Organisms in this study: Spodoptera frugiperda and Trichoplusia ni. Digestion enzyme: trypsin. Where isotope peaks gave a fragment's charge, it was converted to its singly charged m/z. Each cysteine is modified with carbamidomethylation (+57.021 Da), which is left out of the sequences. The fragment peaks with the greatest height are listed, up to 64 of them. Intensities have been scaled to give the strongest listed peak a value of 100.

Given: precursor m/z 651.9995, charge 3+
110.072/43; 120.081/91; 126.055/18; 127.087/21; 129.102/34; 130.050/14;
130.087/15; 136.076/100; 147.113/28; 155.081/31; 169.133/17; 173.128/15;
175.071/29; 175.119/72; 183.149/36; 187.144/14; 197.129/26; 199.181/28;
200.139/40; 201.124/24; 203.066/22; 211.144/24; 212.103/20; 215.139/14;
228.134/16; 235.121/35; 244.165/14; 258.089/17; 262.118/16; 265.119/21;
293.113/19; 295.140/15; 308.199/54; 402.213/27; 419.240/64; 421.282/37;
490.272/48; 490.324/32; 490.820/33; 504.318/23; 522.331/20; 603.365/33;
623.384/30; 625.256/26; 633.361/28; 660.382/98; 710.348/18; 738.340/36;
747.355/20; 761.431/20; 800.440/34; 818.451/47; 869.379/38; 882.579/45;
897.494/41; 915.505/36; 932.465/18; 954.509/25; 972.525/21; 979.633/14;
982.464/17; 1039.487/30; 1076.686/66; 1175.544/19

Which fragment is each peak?
175.119 y1
419.240 y3
490.272 y4
603.365 y5
660.382 y6
761.431 y7
818.451 y8
915.505 y9
972.525 y10
203.066 b2
625.256 b6
738.340 b7
869.379 b8
982.464 b9
1039.487 b10
402.213 y3-NH3
800.440 y8-H2O
897.494 y9-H2O
954.509 y10-H2O
1175.544 b12-H2O
175.071 a2
710.348 a7
127.087 internal GP-CO
155.081 internal GP
212.103 internal GPG
235.121 internal PH
110.072 imm H
120.081 imm F

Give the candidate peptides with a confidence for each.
{"DSSTPHIMIGPGTGLAPFR": "almost certain, 99%"}